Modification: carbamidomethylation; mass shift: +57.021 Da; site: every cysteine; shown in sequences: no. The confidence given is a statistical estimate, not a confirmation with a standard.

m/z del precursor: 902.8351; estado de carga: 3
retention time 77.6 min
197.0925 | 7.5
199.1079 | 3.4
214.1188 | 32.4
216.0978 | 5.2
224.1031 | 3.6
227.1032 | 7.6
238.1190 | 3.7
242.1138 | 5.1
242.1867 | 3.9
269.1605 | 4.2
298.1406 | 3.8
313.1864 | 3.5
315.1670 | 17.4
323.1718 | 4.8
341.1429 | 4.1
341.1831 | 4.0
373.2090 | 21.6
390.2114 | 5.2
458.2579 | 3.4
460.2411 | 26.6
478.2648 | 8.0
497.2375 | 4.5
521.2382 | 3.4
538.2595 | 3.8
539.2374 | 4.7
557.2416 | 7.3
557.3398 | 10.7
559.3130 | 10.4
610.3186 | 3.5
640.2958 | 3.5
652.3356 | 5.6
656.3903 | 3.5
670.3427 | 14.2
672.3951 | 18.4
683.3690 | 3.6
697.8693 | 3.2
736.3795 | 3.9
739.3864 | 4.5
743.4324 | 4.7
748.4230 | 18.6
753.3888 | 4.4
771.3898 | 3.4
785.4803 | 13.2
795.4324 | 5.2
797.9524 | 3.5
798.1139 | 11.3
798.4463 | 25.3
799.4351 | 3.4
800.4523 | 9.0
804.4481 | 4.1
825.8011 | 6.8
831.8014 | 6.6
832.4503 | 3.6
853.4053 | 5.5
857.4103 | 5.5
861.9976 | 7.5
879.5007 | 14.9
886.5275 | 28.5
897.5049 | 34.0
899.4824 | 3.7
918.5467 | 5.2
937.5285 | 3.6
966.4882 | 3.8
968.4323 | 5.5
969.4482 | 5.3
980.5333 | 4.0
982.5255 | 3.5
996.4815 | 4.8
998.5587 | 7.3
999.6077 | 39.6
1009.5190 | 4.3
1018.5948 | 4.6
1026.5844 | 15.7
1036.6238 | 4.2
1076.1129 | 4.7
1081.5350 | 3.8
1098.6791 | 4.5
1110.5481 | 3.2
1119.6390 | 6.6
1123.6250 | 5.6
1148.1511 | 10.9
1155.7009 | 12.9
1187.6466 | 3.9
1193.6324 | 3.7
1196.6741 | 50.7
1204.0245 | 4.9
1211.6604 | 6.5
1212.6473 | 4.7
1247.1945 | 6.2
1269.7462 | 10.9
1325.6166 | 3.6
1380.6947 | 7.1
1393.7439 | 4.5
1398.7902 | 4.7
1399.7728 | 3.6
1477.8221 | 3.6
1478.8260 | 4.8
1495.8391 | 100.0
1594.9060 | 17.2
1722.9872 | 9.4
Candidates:
- VNTPGSVSEIKVPENGVLTILVSPEK (confidence 0.99)
Modifications: none | Calculated mass: 2705.4851 Da | Precursor error: -0.6 ppm | Share of listed intensity explained: 67% | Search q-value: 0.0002 | Protein's organism: Segatella baroniae | Order not fixed by the main ion series: V1-N2, S8-E9, P24-K26
Peaks accounted for: b2-NH3 at 197.0925, internal TP at 199.1079, b2 at 214.1188, internal NT at 216.0978, internal PGS-H2O at 224.1031, internal PE at 227.1032, internal PGS at 242.1138, internal IK at 242.1867, b3-NH3 at 298.1406, b3 at 315.1670, internal PGSV at 341.1831, y3 at 373.2090, y4 at 460.2411, internal PENGV at 497.2375, b6-H2O at 538.2595, y5 at 559.3130, internal PENGVL at 610.3186, y6 at 672.3951, y14^2 at 748.4230, y7 at 785.4803, y15^2 at 797.9524, y23^3 at 798.1139, y23^3 iso1 at 798.4463, y24^3 at 831.8014, b9-H2O at 853.4053, y16^2 at 861.9976, y8 at 886.5275, y17^2 at 918.5467, b10-H2O at 966.4882, y9 at 999.6077, y19^2 at 1026.5844, y20^2 at 1076.1129, y10 at 1098.6791, y21^2 at 1119.6390, y22^2 at 1148.1511, y11 at 1155.7009, y23^2 at 1196.6741, b12 at 1211.6604, y24^2 at 1247.1945, y12 at 1269.7462, y13 at 1398.7902, y14-H2O at 1477.8221, y14-NH3 at 1478.8260, y14 at 1495.8391, y15 at 1594.9060, y16 at 1722.9872

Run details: Sample: Segatella baroniae B14. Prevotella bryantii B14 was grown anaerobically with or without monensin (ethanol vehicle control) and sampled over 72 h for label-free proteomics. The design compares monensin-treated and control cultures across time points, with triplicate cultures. Sample details: strain: B14; material: cells; medium: M2-B. enzyme=trypsin. Fragment spectra were generated by HCD and measured on Q Exactive HF.